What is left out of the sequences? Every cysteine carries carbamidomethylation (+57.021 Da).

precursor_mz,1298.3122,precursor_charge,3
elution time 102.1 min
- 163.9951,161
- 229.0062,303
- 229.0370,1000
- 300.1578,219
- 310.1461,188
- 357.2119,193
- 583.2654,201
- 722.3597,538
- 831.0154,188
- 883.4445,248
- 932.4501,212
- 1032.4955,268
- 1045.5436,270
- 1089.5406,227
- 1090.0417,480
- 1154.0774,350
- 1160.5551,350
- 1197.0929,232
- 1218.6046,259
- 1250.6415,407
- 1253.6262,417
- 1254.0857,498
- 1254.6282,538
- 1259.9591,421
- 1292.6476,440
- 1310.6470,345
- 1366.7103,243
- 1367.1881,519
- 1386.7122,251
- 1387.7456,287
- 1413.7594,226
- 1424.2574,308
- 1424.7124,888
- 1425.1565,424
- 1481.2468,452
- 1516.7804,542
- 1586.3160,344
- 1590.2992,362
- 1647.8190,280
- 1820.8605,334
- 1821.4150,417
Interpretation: KEVNENFAIDLIAEQ[+0.9840]PVSEVETRVIACDGGGGALGHP
Est. probability: 75%
Close rivals: KEVNENFAIDLIAEQPVSEVETRVIACDGGGGALGHP selected as M+1 [10%]
Precursor neutral mass: 3891.915 Da
Peak assignments under the best match: 310.1461: y3 | 722.3597: y9 | 883.4445: y18++ | 1089.5406: y22++ | 1154.0774: y23++ | 1218.6046: y24++ | 1254.0857: y25++ | 1310.6470: y26++ | 1367.1881: y27++ | 1424.7124: y28++ | 1481.2468: y29++ | 1516.7804: y30++ | 1590.2992: y31++ | 357.2119: b3 | 932.4501: b8 | 1045.5436: b9 | 1160.5551: b10 | 1386.7122: b12 | 1586.3160: b28++ | 1820.8605: b35++ | 1032.4955: y21-NH3++ | 583.2654: b5-NH3 | 1292.6476: parent-NH3+++ | 300.1578: internal AID | 1090.0417: y22++ iso1

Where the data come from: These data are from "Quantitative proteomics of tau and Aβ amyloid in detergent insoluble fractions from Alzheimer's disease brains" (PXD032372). Sample: Homo sapiens. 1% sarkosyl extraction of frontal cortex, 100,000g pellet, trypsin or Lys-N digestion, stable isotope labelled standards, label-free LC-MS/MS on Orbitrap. The sample was digested using Lys-N. Precursors were fragmented using HCD; instrument: Orbitrap Eclipse.